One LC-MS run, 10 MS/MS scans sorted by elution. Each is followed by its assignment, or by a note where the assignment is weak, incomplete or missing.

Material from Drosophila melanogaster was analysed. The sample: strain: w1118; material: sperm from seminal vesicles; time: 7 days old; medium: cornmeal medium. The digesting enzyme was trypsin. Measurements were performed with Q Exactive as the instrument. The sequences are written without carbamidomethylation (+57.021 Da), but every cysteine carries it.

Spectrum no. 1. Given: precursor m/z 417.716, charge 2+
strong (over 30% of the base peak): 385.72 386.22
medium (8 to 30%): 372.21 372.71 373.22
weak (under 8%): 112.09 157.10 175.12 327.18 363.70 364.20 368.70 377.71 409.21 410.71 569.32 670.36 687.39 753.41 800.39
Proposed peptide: M[Oxidation]TGRPTR
How sure: medium
Alternatives: -
Assigned peaks: 175.12 (y1), 373.22 (y3), 687.39 (y6), 569.32 (y5-17), 670.36 (y6-17), 385.72 (p-64^2), 112.09 (immonium R-17)

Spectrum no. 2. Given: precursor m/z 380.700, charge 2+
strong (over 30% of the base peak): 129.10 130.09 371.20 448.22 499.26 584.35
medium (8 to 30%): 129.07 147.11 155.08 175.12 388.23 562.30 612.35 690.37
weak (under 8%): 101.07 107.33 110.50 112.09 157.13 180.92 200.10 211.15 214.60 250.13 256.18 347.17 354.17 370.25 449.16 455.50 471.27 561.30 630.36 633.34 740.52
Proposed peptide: AGALTGDR
How sure: fairly high
Alternatives: -
Formula: C30H53N11O12
Assigned peaks: 175.12 (y1), 347.17 (y3), 448.22 (y4), 561.30 (y5), 129.07 (b2), 200.10 (b3), 101.07 (a2), 112.09 (immonium R-17)

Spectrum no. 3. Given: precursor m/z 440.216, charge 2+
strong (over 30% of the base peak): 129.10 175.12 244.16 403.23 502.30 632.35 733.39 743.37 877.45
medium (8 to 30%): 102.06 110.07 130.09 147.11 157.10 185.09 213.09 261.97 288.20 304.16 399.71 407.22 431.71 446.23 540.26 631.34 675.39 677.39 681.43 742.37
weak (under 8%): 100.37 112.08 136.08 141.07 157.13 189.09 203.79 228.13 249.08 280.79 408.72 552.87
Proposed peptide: M[Oxidation]TEVVER
How sure: fairly high
Alternatives: -
Formula: C35H62N10O14S
Assigned peaks: 175.12 (y1), 304.16 (y2), 403.23 (y3), 502.30 (y4), 631.34 (y5), 185.09 (b2-64), 102.06 (immonium E)

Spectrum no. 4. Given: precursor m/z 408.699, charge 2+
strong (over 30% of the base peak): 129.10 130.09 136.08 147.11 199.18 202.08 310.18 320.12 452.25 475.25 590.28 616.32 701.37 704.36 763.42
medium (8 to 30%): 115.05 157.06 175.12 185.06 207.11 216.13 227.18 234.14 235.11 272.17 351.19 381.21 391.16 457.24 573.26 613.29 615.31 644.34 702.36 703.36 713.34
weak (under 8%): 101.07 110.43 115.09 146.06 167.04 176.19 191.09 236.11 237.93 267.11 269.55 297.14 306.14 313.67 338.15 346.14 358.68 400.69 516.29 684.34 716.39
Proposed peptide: SNYAAYK
How sure: fairly high
Alternatives: -
Formula: C37H53N9O12
Assigned peaks: 147.11 (y1), 310.18 (y2), 381.21 (y3), 452.25 (y4), 615.31 (y5), 202.08 (b2), 129.10 (y1-18), 130.09 (y1-17), 185.06 (b2-17), 306.14 (int. YAA), 136.08 (immonium Y)

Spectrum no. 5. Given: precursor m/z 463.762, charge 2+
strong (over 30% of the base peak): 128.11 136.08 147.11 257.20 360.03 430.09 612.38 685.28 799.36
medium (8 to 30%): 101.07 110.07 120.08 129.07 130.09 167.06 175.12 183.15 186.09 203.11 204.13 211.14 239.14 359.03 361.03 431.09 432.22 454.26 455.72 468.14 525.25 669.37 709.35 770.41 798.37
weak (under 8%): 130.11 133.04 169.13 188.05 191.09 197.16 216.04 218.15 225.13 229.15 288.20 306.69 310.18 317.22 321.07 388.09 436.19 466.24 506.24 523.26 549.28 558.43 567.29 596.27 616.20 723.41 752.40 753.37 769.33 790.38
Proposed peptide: unassigned

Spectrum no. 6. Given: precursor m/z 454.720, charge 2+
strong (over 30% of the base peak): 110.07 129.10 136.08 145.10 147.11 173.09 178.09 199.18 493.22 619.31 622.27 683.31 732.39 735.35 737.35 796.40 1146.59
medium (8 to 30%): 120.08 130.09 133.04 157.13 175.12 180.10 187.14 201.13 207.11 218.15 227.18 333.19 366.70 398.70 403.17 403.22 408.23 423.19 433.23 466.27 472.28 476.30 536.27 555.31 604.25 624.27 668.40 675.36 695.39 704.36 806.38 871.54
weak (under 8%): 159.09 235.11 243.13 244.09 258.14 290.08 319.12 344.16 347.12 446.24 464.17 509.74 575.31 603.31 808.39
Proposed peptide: TALECWK at M+1
How sure: fairly high
Alternatives: -
Formula: C40H62N10O12S
Assigned peaks: 147.11 (y1), 333.19 (y2), 493.22 (y3), 622.27 (y4), 735.35 (y5), 806.38 (y6), 173.09 (b2), 129.10 (y1-18), 130.09 (y1-17), 604.25 (y4-18), 145.10 (a2), 403.17 (int. LEC), 133.04 (immonium C(cam)), 159.09 (immonium W)

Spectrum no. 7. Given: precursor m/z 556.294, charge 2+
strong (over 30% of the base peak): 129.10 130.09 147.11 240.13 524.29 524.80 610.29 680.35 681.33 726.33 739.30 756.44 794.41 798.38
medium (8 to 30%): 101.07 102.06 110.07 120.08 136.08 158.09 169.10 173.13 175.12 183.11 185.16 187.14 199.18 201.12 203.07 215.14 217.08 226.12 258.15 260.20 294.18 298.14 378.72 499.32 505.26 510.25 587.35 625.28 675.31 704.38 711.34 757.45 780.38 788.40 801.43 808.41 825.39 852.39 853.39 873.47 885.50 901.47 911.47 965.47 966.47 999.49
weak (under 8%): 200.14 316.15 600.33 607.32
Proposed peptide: no peptide assigned

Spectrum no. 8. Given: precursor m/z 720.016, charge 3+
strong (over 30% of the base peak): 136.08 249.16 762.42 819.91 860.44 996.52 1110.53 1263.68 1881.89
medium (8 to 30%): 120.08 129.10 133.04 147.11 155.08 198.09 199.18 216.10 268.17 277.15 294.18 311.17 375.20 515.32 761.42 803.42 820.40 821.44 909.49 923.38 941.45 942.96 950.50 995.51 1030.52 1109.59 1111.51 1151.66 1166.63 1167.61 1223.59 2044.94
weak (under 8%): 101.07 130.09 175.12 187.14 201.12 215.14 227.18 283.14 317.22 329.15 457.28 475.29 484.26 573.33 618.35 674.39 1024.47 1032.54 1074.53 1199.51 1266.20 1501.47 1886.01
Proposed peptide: unassigned

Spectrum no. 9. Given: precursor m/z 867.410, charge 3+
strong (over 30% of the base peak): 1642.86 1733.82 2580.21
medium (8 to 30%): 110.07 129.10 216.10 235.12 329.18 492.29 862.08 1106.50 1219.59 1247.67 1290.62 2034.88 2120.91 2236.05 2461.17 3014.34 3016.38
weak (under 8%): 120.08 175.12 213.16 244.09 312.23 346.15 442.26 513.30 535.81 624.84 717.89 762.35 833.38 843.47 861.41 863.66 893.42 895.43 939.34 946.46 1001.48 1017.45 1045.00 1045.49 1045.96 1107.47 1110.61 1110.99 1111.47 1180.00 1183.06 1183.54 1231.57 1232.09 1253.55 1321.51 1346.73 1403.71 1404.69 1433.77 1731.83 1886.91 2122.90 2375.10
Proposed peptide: no reliable match
A peptide near this m/z would explain some peaks: SQIIALCLADEEELK [z=2] - 216.10 (b2), 329.18 (b3), 442.26 (b4), 513.30 (b5), 762.35 (y6), 1106.50 (y9), 1219.59 (y10), 1290.62 (y11), 1403.71 (y12)

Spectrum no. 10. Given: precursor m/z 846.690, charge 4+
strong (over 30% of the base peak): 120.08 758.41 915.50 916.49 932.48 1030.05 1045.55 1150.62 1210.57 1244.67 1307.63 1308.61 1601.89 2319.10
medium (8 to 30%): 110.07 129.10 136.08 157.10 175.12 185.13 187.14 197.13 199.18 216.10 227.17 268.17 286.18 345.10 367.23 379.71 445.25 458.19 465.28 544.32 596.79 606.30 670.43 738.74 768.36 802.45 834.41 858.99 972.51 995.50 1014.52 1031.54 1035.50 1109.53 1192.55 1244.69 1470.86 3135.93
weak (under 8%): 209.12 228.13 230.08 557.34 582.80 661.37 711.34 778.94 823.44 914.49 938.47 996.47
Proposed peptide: unassigned